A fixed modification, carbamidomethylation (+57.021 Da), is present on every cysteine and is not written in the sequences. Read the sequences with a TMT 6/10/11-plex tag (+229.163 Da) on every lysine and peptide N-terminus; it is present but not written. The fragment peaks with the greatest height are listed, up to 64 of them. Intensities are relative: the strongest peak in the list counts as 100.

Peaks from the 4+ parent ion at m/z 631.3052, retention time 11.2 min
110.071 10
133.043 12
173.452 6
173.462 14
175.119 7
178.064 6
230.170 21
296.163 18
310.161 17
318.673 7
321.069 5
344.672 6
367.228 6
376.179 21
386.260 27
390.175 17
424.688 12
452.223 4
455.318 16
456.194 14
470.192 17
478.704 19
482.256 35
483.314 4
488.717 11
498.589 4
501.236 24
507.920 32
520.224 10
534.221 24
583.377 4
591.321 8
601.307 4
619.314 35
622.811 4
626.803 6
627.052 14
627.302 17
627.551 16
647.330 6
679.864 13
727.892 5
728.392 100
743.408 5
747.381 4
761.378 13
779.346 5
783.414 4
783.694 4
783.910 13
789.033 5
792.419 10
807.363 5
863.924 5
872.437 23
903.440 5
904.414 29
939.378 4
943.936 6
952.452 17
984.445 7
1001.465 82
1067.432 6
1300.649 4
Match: HN(+0.98)HCCQPKPPCCIQAR (confidence 99%)
Chemical formula: C98[13C]8H170N32[15N]2O29S4
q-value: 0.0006
Protein: Sperm mitochondrial-associated cysteine-rich protein (SMCP, P49901)
Protein positions: 55-70
Precursor neutral mass: 2521.192 Da
Explained peaks:
ion	m/z
H immonium	110.071
C(cam) immonium	133.043
y1	175.119
intact tag	230.170
b3^2	310.161
int. CC	321.069
b1	367.228
b4^2	390.175
int. PK	455.318
b5^2	470.192
b2	482.256
y8^2	501.236
b8^3	507.920
b6^2	534.221
int. QPK	583.377
a3	591.321
b3-H2O	601.307
b3	619.314
prec-H2O^4	626.803
prec-NH3^4	627.052
prec-NH3^4 iso1	627.302
prec-NH3^4 iso2	627.551
y5	647.330
y9^2	679.864
y10^2	728.392
int. CQPK	743.408
b8^2	761.378
b4	779.346
y11-NH3^2	783.910
y11^2	792.419
y6	807.363
y12-NH3^2	863.924
y12^2	872.437
y7	904.414
b5	939.378
y13-NH3^2	943.936
y13^2	952.452
y8-NH3	984.445
y8	1001.465
b6	1067.432

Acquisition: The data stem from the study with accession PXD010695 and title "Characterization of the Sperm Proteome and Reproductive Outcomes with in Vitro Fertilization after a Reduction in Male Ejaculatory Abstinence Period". Sample source (organism): Homo sapiens. The sample: material: sperm from semen; clinical group: normal. Proteins were proteolysed with trypsin. The instrument was Orbitrap Fusion, and the fragmentation method was HCD.